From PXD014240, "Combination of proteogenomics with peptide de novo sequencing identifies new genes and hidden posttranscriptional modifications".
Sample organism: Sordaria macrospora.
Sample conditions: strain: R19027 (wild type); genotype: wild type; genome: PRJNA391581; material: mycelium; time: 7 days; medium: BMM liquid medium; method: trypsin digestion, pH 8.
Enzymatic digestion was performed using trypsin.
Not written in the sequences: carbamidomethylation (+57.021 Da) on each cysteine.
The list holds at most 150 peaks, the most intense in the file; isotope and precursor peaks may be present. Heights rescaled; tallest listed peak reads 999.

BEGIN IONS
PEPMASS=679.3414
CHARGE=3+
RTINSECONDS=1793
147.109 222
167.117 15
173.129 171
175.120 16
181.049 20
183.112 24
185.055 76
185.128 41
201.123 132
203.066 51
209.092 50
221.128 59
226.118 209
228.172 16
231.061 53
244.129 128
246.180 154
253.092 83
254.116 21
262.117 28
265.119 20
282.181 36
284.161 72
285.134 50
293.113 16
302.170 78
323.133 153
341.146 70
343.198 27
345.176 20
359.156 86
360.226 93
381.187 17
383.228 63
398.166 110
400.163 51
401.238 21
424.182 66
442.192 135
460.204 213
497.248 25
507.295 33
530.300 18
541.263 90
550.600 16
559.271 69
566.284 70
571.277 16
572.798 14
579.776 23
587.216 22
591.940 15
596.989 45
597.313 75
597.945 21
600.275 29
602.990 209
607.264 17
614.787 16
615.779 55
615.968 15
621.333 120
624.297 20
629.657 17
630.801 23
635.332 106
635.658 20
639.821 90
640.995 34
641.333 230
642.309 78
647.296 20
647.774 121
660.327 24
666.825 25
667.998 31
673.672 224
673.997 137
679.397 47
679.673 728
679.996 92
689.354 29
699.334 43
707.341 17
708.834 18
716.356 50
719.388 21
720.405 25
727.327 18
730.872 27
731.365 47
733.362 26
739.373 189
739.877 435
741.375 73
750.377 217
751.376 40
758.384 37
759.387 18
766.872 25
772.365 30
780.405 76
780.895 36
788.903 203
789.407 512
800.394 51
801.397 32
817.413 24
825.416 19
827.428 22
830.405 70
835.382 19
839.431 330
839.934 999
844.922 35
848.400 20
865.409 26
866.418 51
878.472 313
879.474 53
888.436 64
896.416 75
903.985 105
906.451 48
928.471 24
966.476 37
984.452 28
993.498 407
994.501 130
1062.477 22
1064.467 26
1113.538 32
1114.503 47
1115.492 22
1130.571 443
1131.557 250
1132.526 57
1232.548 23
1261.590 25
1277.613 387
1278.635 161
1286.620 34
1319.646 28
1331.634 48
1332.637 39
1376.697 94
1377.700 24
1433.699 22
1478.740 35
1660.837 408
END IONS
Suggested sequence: DDKTVTVFHDKENFNVK (99%)
PTMs: none | Calculated monoisotopic mass: 2035.0011 Da | Source protein: Uncharacterized protein (SMACR_04973, A0A8S8ZAG3) | Location: 30-46 | Observed mass: 2035.002 Da | Residues whose order the peaks leave open: V16-K17
Ions assigned:
- 173.129: internal TV-CO
- 183.112: internal TV-H2O
- 201.123: internal TV
- 203.066: a(2)
- 228.172: y(2)-H2O
- 231.061: b(2)
- 244.129: internal DK
- 246.180: y(2)
- 253.092: internal HD
- 262.117: internal NF
- 284.161: internal TVT-H2O
- 285.134: internal FH
- 302.170: internal TVT
- 341.146: b(3)-H2O
- 343.198: y(3)-NH3
- 345.176: internal DKT
- 359.156: b(3)
- 360.226: y(3)
- 381.187: internal HDK
- 400.163: internal FHD
- 401.238: internal TVTV
- 442.192: b(4)-H2O
- 460.204: b(4)
- 497.248: y(8)++
- 507.295: y(4)
- 541.263: b(5)-H2O
- 559.271: b(5)
- 579.776: b(10)++
- 621.333: y(5)
- 630.801: y(10)-NH3++
- 640.995: y(16)+++
- 642.309: b(6)-H2O
- 660.327: b(6)
- 673.672: prec-NH3+++
- 699.334: b(12)-H2O++
- 730.872: y(12)-NH3++
- 739.373: y(12)++
- 741.375: b(7)-H2O
- 750.377: y(6)
- 751.376: y(6) M+1
- 780.405: y(13)-NH3++
- 788.903: y(13)++
- 839.431: y(14)++
- 878.472: y(7)
- 879.474: y(7) M+1
- 888.436: b(8)-H2O
- 906.451: b(8)
- 993.498: y(8)
- 994.501: y(8) M+1
- 1113.538: y(9)-NH3
- 1130.571: y(9)
- 1277.613: y(10)
- 1286.620: b(11)
- 1376.697: y(11)
- 1377.700: y(11) M+1
- 1660.837: y(14)-NH3